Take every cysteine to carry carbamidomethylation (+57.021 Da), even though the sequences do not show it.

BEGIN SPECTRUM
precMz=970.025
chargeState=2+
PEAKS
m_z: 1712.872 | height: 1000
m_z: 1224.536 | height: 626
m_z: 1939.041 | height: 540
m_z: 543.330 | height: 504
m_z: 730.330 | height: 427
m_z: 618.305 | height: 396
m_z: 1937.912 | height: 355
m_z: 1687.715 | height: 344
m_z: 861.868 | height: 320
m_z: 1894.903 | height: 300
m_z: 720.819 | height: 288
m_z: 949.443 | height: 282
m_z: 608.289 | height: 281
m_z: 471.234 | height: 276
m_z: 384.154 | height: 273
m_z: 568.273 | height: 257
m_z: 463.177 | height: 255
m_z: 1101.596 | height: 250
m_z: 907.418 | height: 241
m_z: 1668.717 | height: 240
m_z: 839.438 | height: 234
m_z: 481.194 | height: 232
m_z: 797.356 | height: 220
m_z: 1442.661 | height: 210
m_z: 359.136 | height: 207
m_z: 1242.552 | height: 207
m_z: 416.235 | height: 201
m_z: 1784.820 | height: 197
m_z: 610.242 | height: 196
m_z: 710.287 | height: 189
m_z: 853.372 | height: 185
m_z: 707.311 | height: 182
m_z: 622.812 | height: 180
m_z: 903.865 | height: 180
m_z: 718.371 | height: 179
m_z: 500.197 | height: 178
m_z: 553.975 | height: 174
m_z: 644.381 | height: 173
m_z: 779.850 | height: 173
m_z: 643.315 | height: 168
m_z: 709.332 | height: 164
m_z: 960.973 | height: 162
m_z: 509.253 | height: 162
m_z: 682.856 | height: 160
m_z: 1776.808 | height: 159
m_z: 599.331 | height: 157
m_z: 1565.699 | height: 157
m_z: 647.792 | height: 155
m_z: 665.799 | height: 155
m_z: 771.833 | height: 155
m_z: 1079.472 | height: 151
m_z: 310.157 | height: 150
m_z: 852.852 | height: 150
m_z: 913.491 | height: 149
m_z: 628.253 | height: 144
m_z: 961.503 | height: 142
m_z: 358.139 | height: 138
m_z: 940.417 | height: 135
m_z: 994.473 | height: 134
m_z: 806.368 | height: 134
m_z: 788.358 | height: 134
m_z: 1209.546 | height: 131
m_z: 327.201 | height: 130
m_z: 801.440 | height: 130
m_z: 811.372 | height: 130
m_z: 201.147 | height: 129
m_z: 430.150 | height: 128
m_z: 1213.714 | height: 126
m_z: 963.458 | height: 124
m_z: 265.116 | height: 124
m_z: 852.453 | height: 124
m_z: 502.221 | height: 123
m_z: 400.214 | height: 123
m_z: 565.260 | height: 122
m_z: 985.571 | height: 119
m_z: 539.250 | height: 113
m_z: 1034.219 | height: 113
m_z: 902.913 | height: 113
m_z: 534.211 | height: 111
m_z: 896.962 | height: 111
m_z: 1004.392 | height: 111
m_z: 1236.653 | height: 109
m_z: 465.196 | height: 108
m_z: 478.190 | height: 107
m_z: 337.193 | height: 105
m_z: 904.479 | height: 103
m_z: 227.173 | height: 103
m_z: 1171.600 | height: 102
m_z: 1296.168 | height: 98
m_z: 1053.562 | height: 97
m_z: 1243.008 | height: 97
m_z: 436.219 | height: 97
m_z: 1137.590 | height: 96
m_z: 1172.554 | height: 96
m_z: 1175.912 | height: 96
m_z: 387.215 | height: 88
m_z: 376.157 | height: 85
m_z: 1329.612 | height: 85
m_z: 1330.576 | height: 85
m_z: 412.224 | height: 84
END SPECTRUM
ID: LICGPNAIDVEITPIWK [0.90]
Calculated monoisotopic mass: 1938.0285 Da; Bonds covered: 6 of 16; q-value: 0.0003; Species: Mus musculus
Annotation:
y15 1712.872
prec 1939.041
y4 543.330
b8 839.438
y5 644.381
b7-NH3 709.332
y16^2 913.491
prec-NH3^2 961.503
y8 985.571
y16-H2O^2 904.479
b2 227.173

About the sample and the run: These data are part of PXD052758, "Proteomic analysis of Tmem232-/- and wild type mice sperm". The material is from Mus musculus. The peptides come from proteins digested with trypsin. Which instrument? timsTOF Pro. Note that fragments of known charge are reported as if singly charged.